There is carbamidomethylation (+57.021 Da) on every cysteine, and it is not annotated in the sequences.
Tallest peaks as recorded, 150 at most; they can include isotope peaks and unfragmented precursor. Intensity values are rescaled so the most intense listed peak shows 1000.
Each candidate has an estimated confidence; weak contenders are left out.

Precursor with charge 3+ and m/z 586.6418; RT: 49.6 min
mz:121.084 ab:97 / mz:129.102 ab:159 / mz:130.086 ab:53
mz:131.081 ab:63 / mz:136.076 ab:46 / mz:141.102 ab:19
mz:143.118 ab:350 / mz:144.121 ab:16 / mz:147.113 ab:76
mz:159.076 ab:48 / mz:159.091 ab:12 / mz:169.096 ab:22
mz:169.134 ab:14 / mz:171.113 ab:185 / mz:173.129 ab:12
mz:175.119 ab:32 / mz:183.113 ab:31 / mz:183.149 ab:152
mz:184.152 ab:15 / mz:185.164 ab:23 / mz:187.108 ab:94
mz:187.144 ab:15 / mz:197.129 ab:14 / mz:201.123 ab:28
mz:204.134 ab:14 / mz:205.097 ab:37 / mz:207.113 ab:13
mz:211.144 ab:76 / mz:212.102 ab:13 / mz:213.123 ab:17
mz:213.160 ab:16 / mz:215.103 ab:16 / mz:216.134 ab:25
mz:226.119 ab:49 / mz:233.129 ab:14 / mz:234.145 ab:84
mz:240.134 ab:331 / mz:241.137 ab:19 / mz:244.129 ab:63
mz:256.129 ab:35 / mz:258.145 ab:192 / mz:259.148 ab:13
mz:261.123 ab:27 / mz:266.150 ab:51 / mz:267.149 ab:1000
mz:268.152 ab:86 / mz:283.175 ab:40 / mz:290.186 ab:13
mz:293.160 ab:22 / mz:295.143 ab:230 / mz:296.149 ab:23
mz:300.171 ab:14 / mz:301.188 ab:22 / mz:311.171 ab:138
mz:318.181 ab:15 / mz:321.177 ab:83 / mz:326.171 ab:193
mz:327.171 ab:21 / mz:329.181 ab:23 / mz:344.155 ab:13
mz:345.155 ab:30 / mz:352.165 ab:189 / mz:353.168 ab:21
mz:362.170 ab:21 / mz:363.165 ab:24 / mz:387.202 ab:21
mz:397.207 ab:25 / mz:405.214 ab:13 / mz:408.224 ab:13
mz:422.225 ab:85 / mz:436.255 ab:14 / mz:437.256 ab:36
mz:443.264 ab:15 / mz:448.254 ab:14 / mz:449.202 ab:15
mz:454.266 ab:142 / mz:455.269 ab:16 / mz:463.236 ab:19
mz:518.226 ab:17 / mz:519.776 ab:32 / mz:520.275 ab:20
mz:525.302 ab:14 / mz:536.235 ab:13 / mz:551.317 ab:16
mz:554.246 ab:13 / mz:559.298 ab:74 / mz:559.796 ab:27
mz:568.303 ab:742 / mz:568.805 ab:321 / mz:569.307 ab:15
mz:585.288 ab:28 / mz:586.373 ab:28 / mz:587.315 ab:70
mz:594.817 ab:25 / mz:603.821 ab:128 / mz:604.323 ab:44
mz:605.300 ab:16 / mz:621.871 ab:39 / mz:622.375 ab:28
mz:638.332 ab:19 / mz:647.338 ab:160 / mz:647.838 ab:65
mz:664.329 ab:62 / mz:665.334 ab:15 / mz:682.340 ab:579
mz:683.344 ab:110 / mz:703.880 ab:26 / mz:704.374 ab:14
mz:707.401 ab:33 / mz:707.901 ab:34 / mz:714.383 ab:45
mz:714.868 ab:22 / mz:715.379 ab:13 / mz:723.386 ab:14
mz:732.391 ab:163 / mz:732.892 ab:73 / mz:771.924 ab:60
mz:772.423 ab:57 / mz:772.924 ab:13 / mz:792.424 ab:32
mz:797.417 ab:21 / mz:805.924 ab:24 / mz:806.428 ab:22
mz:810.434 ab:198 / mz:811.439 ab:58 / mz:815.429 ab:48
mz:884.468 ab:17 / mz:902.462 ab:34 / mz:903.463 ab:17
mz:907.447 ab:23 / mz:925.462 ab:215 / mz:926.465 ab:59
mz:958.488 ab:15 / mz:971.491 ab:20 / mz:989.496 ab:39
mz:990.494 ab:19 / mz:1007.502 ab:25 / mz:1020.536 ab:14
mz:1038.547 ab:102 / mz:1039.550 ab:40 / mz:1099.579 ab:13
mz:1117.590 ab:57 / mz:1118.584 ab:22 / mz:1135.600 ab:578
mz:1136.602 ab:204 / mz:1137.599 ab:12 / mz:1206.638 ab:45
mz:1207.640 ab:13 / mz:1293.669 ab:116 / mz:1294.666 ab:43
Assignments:
ion	m/z
y1-18	129.102
y1-17	130.086
internal SA-28	131.081
Imm-Y	136.076
internal AP-28	141.102
internal GI-28	143.118
internal GI-28 iso1	144.121
y1	147.113
internal SA	159.076
internal AP	169.096
internal GI	171.113
internal IS-28	173.129
internal IS-18	183.113
internal PL-28	183.149
internal PL-28 iso1	184.152
internal IS	201.123
internal FG	205.097
internal PL	211.144
y2-18	216.134
internal PY-28	233.129
y2	234.145
internal GIS-18	240.134
internal GIS-18 iso1	241.137
internal DK	244.129
internal SAP	256.129
internal GIS	258.145
internal GIS iso1	259.148
internal PY	261.123
a2	267.149
a2 iso1	268.152
b2	295.143
b2 iso1	296.149
internal FGI	318.181
y3	321.177
internal PLD	326.171
internal PLD iso1	327.171
internal GISA	329.181
b3	352.165
b3 iso1	353.168
internal PYT	362.170
y7-17^2	397.207
internal FGIS	405.214
y4	422.225
internal PYTS	449.202
internal PLDK	454.266
internal PLDK iso1	455.269
y8^2	463.236
y9^2	519.776
y9^2 iso1	520.275
internal PYTSS	536.235
internal PLDKP	551.317
y10-18^2	559.298
y10-18^2 iso1	559.796
y10^2	568.303
y10^2 iso1	568.805
y10^2 iso2	569.307
y11-18^2	594.817
y11^2	603.821
y11^2 iso1	604.323
y12-18^2	638.332
y12^2	647.338
y12^2 iso1	647.838
y6-18	664.329
y6-18 iso1	665.334
y6	682.340
y6 iso1	683.344
y13^2	703.880
internal PLDKPY	714.383
y14-18^2	723.386
y14^2	732.391
y14^2 iso1	732.892
y7-18	792.424
y15^2	805.924
y15^2 iso1	806.428
y7	810.434
y7 iso1	811.439
y8-18	907.447
y8	925.462
y8 iso1	926.465
y9-18	1020.536
y9	1038.547
y9 iso1	1039.550
y10-18	1117.590
y10-18 iso1	1118.584
y10	1135.600
y10 iso1	1136.602
y10 iso2	1137.599
y11	1206.638
y11 iso1	1207.640
y12	1293.669
y12 iso1	1294.666
Interpretation: FFGISAPLDKPYTSSK (99%)
Chemical formula: C83H124N18O24 | Precursor error: -0.0 ppm | Intensity explained: 84% | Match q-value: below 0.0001 | Protein match: Calreticulin (PHATRDRAFT_41172, B7GDH4) | Position in protein: 75-90 | Neutral mass: 1756.904 Da | Order taken from the database: P11-Y12

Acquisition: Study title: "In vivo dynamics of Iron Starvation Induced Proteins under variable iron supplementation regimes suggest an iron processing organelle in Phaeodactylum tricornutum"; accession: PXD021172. This sample is of Phaeodactylum tricornutum origin. Experimental condition: material: cells. The peptides result from digestion with trypsin. What were the spectra measured on? Q Exactive Plus.